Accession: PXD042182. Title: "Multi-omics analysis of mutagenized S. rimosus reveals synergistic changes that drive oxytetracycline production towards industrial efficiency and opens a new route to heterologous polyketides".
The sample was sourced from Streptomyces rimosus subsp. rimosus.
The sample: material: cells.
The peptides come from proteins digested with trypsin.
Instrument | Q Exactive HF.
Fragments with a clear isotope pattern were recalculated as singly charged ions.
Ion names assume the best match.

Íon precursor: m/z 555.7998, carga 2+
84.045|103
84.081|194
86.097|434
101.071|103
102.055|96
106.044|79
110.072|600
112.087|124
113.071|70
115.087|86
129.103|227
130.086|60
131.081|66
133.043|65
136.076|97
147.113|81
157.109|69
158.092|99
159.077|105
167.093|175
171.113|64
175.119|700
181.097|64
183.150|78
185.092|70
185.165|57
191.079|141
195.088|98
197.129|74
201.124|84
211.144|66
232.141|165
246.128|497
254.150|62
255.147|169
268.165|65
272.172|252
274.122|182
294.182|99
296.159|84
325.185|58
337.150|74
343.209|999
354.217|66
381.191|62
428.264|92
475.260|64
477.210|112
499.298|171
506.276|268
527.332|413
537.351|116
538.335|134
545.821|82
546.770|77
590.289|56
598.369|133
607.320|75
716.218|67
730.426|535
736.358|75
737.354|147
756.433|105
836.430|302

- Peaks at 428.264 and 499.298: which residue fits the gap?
  The separation is 71.034, consistent with alanine (A) at residue mass 71.037.

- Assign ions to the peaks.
  175.12 y1 +R; 272.17 y2 +P; 428.26 y4 +GV; 499.30 y5 +A; 598.37 y6 +V; 756.43 y8 +GT; 157.11 y1-H2O; 158.09 y1-NH3; 255.15 y2-NH3; 354.22 y3-NH3; 337.15 b3-H2O; 102.06 a1; 84.05 E-H2O immonium; 101.07 Q immonium; 112.09 R-NH3 immonium

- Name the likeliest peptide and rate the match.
  EPQGTVAGVPR
Confidence: 99%

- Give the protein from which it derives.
  Gluconolactonase (gnl, A0ABY3ZBW0), residues 56 to 66.

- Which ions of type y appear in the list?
  y1, y2, y4, y5, y6 and y8.

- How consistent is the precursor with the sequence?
  Taking 555.7987 as the calculated m/z, the error equals +1.9 ppm.

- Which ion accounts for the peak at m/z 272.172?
  m/z 272.172 = y2; the last 2 residues (PR), charge 1+.